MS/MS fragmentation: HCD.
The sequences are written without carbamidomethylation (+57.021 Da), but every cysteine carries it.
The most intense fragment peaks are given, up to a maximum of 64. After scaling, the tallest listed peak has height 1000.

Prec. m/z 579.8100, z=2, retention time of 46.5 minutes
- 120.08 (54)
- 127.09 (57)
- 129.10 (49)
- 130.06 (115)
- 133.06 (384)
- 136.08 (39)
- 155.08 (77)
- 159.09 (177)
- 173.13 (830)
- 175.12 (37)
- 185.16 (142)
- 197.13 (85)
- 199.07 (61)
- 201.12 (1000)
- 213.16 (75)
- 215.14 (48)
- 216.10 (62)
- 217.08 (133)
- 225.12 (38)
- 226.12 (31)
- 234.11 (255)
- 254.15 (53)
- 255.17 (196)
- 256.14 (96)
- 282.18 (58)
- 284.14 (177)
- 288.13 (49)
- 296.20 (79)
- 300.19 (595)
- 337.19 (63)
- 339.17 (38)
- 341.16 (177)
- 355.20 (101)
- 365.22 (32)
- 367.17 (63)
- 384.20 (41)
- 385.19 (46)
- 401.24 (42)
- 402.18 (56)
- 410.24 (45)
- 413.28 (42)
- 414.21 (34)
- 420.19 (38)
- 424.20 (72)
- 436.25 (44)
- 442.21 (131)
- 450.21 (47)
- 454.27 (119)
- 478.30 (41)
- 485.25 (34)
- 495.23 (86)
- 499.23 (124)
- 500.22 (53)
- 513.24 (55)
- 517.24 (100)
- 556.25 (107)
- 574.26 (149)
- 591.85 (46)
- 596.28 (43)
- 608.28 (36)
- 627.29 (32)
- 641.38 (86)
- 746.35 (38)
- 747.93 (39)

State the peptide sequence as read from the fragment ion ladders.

The precursor at m/z 579.8100, charge 2+, has a neutral mass of 1157.605 Da.

Reading the y ions from the C-terminus, with water plus a proton (19.018) as the start:
y1 133.06: +114.04 = N
y2 234.11: +101.05 = T
y3 420.19: +186.08 = W
y4 517.24: +97.05 = P
y5 574.26: +57.02 = G
y7 746.35: +172.09 = a gap consistent with A + T
Interval from the last y ion to the full peptide (MH+): 412.26 = unidentified residues

The b series goes from the N-terminus, and its starting value is a proton (1.007):
b2 201.12: +200.11 = a gap consistent with L/I + S, or T + V
b3 300.19: +99.07 = V
b4 413.28: +113.09 = L/I

These steps get as far as {200.11}VL{172.09}GPWTN, leaving the gaps open. Read L as L or I.

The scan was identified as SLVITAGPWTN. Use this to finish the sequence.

SL weighs 200.116, for the gap of 200.11.
TA weighs 172.085, for the gap of 172.09.
Calculated mass 1157.608 Da; observed 1157.605 Da.

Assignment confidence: secure
Ion assignments:
201.12 → b2
173.13 → a2
300.19 → b3
133.06 → y1
234.11 → y2
284.14 → internal-PW
341.16 → internal-GPW
159.09 → imm. W
574.26 → y5
185.16 → internal-LV-CO
217.08 → y2-NH3
442.21 → internal-GPWT
499.23 → y4-H2O
556.25 → y5-H2O
517.24 → y4
256.14 → internal-PW-CO
197.13 → internal-IT-H2O
155.08 → internal-GP
213.16 → internal-LV
367.17 → internal-PWT-H2O
216.10 → y2-H2O
282.18 → b3-H2O
127.09 → internal-GP-CO
402.18 → y3-H2O
288.13 → internal-WT
215.14 → internal-IT
385.19 → internal-PWT
413.28 → b4
746.35 → y7
420.19 → y3
627.29 → y6-H2O
226.12 → internal-AGP